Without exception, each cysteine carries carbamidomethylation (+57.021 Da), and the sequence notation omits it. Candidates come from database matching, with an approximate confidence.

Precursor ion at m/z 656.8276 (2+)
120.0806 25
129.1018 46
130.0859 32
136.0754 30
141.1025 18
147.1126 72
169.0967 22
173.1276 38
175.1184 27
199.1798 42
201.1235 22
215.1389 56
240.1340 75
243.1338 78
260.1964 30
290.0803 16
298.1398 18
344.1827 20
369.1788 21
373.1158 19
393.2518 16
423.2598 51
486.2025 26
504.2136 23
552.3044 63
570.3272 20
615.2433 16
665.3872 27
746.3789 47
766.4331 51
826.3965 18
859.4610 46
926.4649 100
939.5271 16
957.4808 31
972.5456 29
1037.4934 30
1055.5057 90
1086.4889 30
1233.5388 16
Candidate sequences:
1. GSIECTIEYLK [secure, 99%]
Chemical formula: C57H93N13O20S; Monoisotopic mass: 1311.6381 Da; Precursor error: +2.0 ppm; Matched intensity: 67%; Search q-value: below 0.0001; From protein: D-2-hydroxyglutarate--pyruvate transhydrogenase DLD3 (DLD3, P39976)
Marked peaks: 129.1018 [y1-H2O]; 130.0859 [y1-NH3]; 136.0754 [imm. Y]; 147.1126 [y1]; 173.1276 [int(SI-CO)]; 201.1235 [int(SI)]; 215.1389 [int(TI)]; 240.1340 [b3-H2O]; 243.1338 [int(IE)]; 260.1964 [y2]; 290.0803 [int(EC)]; 344.1827 [int(TIE)]; 369.1788 [b4-H2O]; 423.2598 [y3]; 504.2136 [int(IECT)]; 552.3044 [y4]; 665.3872 [y5]; 766.4331 [y6]; 926.4649 [y7]; 1037.4934 [y8-H2O]; 1055.5057 [y8]

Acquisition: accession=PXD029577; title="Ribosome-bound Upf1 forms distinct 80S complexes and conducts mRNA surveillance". The origin of the sample is Saccharomyces cerevisiae. Experimental condition: method: Orbitrap Fusion Lumos, C-terminal FLAG tag dataset. For digestion, trypsin was used.